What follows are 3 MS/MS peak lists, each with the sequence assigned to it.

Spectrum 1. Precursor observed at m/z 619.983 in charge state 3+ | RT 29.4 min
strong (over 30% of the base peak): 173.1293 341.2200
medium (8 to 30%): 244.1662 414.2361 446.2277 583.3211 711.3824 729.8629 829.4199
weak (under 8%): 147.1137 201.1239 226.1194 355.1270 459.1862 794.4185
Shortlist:
  TVTVKEDQVM(ox)QQNPPK (90%)
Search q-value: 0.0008; Taxon: Mus musculus
Annotated peaks:
147.1137	y1
173.1293	a2
201.1239	b2
244.1662	y2
341.2200	y3
583.3211	y5
711.3824	y6
794.4185	y7-CH4SO
829.4199	y14++

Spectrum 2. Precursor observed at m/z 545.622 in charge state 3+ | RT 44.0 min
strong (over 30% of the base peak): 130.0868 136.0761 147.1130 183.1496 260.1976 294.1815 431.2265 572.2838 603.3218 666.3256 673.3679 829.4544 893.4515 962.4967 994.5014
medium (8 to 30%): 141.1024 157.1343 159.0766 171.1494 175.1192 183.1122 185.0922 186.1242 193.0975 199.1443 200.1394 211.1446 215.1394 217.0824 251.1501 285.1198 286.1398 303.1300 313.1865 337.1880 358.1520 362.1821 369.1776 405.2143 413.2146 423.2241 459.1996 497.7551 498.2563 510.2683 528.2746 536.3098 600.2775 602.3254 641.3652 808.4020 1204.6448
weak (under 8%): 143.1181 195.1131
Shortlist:
  KTGGSPITGYHIEFK (99%)
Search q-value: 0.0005; Taxon: Mus musculus
Annotated peaks:
130.0868	y1-NH3
136.0761	imm. Y
147.1130	y1
159.0766	int(TG)
183.1496	int(PI-CO)
185.0922	int(SP)
211.1446	int(PI)
215.1394	int(IT)
251.1501	int(HI)
294.1815	y2
303.1300	int(TGGS)
337.1880	y5++
358.1520	int(GYH)
405.2143	y3-H2O
413.2146	b5-H2O
423.2241	y3
431.2265	b5
459.1996	int(TGYH)
497.7551	y8++
498.2563	y8++ isotope
510.2683	b6-H2O
528.2746	b6
536.3098	y4
641.3652	b7
673.3679	y5
893.4515	y7
962.4967	b10
994.5014	y8
1204.6448	y10

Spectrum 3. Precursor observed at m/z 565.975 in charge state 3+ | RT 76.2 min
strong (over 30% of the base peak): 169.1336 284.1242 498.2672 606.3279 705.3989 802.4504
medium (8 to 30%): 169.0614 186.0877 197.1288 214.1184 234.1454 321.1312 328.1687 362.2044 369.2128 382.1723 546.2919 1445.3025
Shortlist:
  ANVNVPADIPVMLQSK (90%)
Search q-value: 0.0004; Taxon: Mus musculus
Annotated peaks:
169.0614	b2-NH3
169.1336	int(VP-CO)
186.0877	b2
197.1288	int(VP)
214.1184	int(NV)
234.1454	y2
284.1242	int(PAD)
328.1687	int(PVM)
362.2044	y3
382.1723	b4-NH3
498.2672	b5
606.3279	y5
705.3989	y6
802.4504	y7

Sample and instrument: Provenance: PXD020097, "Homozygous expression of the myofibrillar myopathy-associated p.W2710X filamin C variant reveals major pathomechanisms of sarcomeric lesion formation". The sample was obtained from Mus musculus. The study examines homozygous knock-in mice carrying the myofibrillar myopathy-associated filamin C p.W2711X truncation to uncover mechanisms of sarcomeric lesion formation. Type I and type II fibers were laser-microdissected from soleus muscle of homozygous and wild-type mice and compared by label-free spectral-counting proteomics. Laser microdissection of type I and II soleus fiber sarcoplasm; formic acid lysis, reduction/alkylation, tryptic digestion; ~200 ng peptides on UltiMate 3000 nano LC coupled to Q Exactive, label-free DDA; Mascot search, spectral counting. The sample was digested using trypsin. Instrument: Q Exactive.